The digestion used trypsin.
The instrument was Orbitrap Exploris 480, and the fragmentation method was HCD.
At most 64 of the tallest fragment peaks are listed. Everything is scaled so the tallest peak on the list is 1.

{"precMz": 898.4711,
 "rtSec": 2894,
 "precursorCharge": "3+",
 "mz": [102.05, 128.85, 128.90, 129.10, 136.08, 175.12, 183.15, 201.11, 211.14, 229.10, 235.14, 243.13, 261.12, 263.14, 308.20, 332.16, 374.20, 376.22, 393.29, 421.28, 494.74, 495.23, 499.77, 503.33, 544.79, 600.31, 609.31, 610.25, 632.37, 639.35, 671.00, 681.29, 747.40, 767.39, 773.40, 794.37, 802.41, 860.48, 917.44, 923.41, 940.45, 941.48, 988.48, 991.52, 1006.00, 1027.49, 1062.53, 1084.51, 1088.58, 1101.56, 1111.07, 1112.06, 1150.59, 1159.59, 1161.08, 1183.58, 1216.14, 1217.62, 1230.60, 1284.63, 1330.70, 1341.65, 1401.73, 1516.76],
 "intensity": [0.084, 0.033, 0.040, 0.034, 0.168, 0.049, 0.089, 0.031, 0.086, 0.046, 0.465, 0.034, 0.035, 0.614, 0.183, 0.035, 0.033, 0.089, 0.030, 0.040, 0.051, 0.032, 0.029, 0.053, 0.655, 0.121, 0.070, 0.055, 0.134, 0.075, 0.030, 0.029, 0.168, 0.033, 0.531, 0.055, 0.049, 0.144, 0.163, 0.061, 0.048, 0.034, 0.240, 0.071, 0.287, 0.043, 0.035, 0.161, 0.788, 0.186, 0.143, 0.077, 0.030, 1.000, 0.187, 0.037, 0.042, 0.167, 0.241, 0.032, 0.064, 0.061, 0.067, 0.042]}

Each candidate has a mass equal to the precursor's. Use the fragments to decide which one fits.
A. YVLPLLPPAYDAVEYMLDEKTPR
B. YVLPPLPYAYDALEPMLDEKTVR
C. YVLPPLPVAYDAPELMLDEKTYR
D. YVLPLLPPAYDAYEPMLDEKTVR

(B)
Matched b and y ions by option: 7 for A, 21 for B, 8 for C and 16 for D.

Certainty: 0.99
Fragment annotation: 1159.59 y20(2+) | 1088.58 y9 | 544.79 y9(2+) | 263.14 b2 | 773.40 y20(3+) | 235.14 a2 | 1006.00 y17(2+) | 308.20 int. LPP | 747.40 y6 | 136.08 Y immonium | 1217.62 y10 | 860.48 y7 | 1111.07 y19(2+) | 632.37 y5 | 600.31 y10-H2O(2+) | 376.22 b3 | 183.15 int. LP-CO | 211.14 int. LP | 102.05 E immonium | 639.35 int. PPLPYA | 991.52 y8 | 609.31 y10(2+) | 1401.73 y12 | 1330.70 y11 | 610.25 int. PYAYD | 503.33 y4 | 175.12 y1 | 229.10 int. PM | 1216.14 y21(2+) | 1516.76 y13 | 421.28 int. LPPL | 261.12 int. PY | 1062.53 y18(2+) | 332.16 int. PYA | 243.13 int. LE | 374.20 y6(2+) | 201.11 int. PM-CO | 1150.59 y20-H2O(2+) | 681.29 int. PYAYDA